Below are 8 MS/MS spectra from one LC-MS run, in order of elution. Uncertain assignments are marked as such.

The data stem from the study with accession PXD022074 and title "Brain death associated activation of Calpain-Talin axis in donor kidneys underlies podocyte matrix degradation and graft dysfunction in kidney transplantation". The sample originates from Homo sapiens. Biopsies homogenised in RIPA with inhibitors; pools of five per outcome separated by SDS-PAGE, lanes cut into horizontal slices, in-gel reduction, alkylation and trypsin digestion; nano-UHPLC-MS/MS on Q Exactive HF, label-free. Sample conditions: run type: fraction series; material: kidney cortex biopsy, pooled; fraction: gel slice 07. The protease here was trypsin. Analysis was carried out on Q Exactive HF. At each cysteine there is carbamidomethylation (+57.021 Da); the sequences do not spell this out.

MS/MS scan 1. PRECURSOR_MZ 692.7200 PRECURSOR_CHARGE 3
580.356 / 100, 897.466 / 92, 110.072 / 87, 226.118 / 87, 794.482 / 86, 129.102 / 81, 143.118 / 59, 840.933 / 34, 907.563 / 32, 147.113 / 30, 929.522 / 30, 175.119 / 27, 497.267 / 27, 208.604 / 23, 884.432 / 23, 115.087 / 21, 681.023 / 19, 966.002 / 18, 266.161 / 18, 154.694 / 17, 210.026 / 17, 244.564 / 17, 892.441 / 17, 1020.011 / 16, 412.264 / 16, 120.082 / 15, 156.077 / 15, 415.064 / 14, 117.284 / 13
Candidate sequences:
1. GLPQTAVCNLNITLPAHKK at M+1	medium, 75%
2. GLPQTAVCN(deam)LNITLPAHKK	very low, 5%
A deamidated peptide is hard to tell from a heavier isotope of the unmodified one.
Fragment annotation, taking the likeliest candidate:
580.356 / 100 <y5>, 897.466 / 92 <n/a>, 110.072 / 87 <Imm-H>, 226.118 / 87 <int PQ>, 794.482 / 86 <y7>, 129.102 / 81 <y1-H2O>, 143.118 / 59 <a2>, 840.933 / 34 <n/a>, 907.563 / 32 <y8>, 147.113 / 30 <y1>, 929.522 / 30 <n/a>, 175.119 / 27 <n/a>, 497.267 / 27 <b5>, 208.604 / 23 <n/a>, 884.432 / 23 <n/a>, 115.087 / 21 <n/a>, 681.023 / 19 <n/a>, 966.002 / 18 <n/a>, 266.161 / 18 <int HK>, 154.694 / 17 <n/a>, 210.026 / 17 <n/a>, 244.564 / 17 <n/a>, 892.441 / 17 <b17-NH3++>, 1020.011 / 16 <n/a>, 412.264 / 16 <y3>, 120.082 / 15 <n/a>, 156.077 / 15 <n/a>, 415.064 / 14 <n/a>, 117.284 / 13 <n/a>

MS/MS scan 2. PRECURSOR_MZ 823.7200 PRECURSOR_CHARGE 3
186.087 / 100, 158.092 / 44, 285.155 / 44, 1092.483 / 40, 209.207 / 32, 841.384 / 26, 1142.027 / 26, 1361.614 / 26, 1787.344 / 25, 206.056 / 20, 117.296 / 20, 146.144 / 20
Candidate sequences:
1. NAVEEYVYEM(ox)RDKLSGEYEK at M+1	low, 60%
Fragment annotation:
186.087 / 100 <b2>, 158.092 / 44 <a2>, 285.155 / 44 <b3>, 1092.483 / 40 <y17++>, 209.207 / 32 <n/a>, 841.384 / 26 <n/a>, 1142.027 / 26 <y18++>, 1361.614 / 26 <n/a>, 1787.344 / 25 <n/a>, 206.056 / 20 <n/a>, 117.296 / 20 <n/a>, 146.144 / 20 <n/a>

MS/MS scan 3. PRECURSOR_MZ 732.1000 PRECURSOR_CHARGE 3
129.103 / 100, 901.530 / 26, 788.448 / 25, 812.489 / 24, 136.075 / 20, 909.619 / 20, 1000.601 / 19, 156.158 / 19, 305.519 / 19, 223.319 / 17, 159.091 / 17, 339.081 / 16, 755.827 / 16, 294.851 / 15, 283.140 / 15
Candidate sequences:
1. SRQLLLTPN(deam)AVVIVEDAKVK	very low, 30%
2. SRQLLLTPNAVVIVEDAKVK at M+1	very low, 30%
A deamidated peptide is hard to tell from a heavier isotope of the unmodified one.
Fragment annotation, taking the likeliest candidate:
129.103 / 100 <y1-H2O>, 901.530 / 26 <y8>, 788.448 / 25 <y7>, 812.489 / 24 <b7>, 136.075 / 20 <n/a>, 909.619 / 20 <n/a>, 1000.601 / 19 <y9>, 156.158 / 19 <n/a>, 305.519 / 19 <n/a>, 223.319 / 17 <n/a>, 159.091 / 17 <n/a>, 339.081 / 16 <n/a>, 755.827 / 16 <n/a>, 294.851 / 15 <n/a>, 283.140 / 15 <n/a>

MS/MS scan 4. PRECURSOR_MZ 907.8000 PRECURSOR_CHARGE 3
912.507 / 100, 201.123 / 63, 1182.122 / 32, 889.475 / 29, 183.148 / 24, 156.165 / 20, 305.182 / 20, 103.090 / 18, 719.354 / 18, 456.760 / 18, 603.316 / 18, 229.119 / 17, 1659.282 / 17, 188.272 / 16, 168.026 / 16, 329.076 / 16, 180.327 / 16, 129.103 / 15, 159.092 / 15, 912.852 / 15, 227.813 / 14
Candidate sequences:
1. DLEPLKRTEEEPLEEPLDEALVR at M+1	low, 60%
Fragment annotation:
912.507 / 100 <y8>, 201.123 / 63 <a2>, 1182.122 / 32 <y20++>, 889.475 / 29 <n/a>, 183.148 / 24 <n/a>, 156.165 / 20 <n/a>, 305.182 / 20 <n/a>, 103.090 / 18 <n/a>, 719.354 / 18 <b12++>, 456.760 / 18 <y8++>, 603.316 / 18 <n/a>, 229.119 / 17 <b2>, 1659.282 / 17 <n/a>, 188.272 / 16 <n/a>, 168.026 / 16 <n/a>, 329.076 / 16 <n/a>, 180.327 / 16 <n/a>, 129.103 / 15 <n/a>, 159.092 / 15 <n/a>, 912.852 / 15 <n/a>, 227.813 / 14 <n/a>

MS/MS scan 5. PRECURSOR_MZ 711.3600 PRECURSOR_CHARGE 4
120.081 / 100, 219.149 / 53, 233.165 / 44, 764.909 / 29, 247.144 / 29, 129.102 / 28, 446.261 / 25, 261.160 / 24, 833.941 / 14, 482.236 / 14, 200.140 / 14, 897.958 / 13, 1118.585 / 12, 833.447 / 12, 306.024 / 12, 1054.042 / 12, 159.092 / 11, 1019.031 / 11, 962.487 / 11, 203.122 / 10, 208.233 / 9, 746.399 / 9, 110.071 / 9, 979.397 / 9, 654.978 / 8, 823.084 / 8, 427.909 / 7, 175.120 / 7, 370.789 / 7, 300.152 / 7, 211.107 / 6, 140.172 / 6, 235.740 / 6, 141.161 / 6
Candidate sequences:
1. VFEMVEALQ(deam)EHPRDPNQILIGYSR	low, 55%
2. VFEMVEALQEHPRDPNQILIGYSR at M+1	very low, 30%
A deamidated peptide is hard to tell from a heavier isotope of the unmodified one.
Fragment annotation, taking the likeliest candidate:
120.081 / 100 <Imm-F>, 219.149 / 53 <a2>, 233.165 / 44 <n/a>, 764.909 / 29 <y13++>, 247.144 / 29 <b2>, 129.102 / 28 <n/a>, 446.261 / 25 <n/a>, 261.160 / 24 <n/a>, 833.941 / 14 <y14++ iso1>, 482.236 / 14 <y4>, 200.140 / 14 <n/a>, 897.958 / 13 <y15++>, 1118.585 / 12 <n/a>, 833.447 / 12 <y14++>, 306.024 / 12 <n/a>, 1054.042 / 12 <n/a>, 159.092 / 11 <n/a>, 1019.031 / 11 <y17++>, 962.487 / 11 <y16++>, 203.122 / 10 <n/a>, 208.233 / 9 <n/a>, 746.399 / 9 <n/a>, 110.071 / 9 <Imm-H>, 979.397 / 9 <n/a>, 654.978 / 8 <n/a>, 823.084 / 8 <y21+++>, 427.909 / 7 <n/a>, 175.120 / 7 <y1>, 370.789 / 7 <n/a>, 300.152 / 7 <n/a>, 211.107 / 6 <n/a>, 140.172 / 6 <n/a>, 235.740 / 6 <n/a>, 141.161 / 6 <n/a>

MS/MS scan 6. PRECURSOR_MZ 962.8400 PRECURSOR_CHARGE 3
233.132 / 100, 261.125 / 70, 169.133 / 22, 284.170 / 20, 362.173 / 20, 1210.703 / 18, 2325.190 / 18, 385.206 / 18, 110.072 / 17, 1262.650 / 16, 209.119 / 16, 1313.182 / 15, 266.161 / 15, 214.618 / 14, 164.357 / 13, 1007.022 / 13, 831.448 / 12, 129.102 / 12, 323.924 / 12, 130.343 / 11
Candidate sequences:
1. M(ox)ITSAAGIISLLDEDEPQLKEFALHK at M+1	low, 60%
Fragment annotation:
233.132 / 100 <a2>, 261.125 / 70 <b2>, 169.133 / 22 <n/a>, 284.170 / 20 <y2>, 362.173 / 20 <b3>, 1210.703 / 18 <n/a>, 2325.190 / 18 <n/a>, 385.206 / 18 <b4-CH4SO>, 110.072 / 17 <Imm-H>, 1262.650 / 16 <y23++>, 209.119 / 16 <n/a>, 1313.182 / 15 <y24++>, 266.161 / 15 <y2-H2O>, 214.618 / 14 <n/a>, 164.357 / 13 <n/a>, 1007.022 / 13 <n/a>, 831.448 / 12 <n/a>, 129.102 / 12 <y1-H2O>, 323.924 / 12 <n/a>, 130.343 / 11 <n/a>

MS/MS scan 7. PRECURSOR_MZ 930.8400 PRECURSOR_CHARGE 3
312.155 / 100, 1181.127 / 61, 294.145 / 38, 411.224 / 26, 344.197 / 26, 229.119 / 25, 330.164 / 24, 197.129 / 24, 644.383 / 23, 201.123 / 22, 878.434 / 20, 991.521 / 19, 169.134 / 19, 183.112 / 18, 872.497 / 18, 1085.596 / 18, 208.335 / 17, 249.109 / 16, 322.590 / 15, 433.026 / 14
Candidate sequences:
1. EVTVPVFYPTEKVWLEVEPVGMLK at M+1	low, 60%
Fragment annotation:
312.155 / 100 <b3-H2O>, 1181.127 / 61 <y20++>, 294.145 / 38 <n/a>, 411.224 / 26 <b4-H2O>, 344.197 / 26 <int PVF>, 229.119 / 25 <b2>, 330.164 / 24 <b3>, 197.129 / 24 <int VP>, 644.383 / 23 <y6>, 201.123 / 22 <a2>, 878.434 / 20 <n/a>, 991.521 / 19 <n/a>, 169.134 / 19 <int VP-CO>, 183.112 / 18 <n/a>, 872.497 / 18 <y8>, 1085.596 / 18 <n/a>, 208.335 / 17 <n/a>, 249.109 / 16 <n/a>, 322.590 / 15 <n/a>, 433.026 / 14 <n/a>

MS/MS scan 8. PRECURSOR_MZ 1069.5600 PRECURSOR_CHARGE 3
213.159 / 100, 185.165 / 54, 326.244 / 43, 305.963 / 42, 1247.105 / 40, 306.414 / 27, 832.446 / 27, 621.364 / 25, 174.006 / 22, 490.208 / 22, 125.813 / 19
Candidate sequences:
1. VLLLFQPN(deam)ELQAMVIGNTNYDWKELEK	very low, 20%
2. VLLLFQPNELQAMVIGN(deam)TNYDWKELEK	very low, 15%
3. VLLLFQPNELQAMVIGNTN(deam)YDWKELEK	very low, 15%
4. VLLLFQPNELQAMVIGNTNYDWKELEK at M+1	very low, 5%
A deamidated peptide is hard to tell from a heavier isotope of the unmodified one.
Fragment annotation, taking the likeliest candidate:
213.159 / 100 <b2>, 185.165 / 54 <a2>, 326.244 / 43 <b3>, 305.963 / 42 <n/a>, 1247.105 / 40 <y21++>, 306.414 / 27 <n/a>, 832.446 / 27 <y6>, 621.364 / 25 <n/a>, 174.006 / 22 <n/a>, 490.208 / 22 <n/a>, 125.813 / 19 <n/a>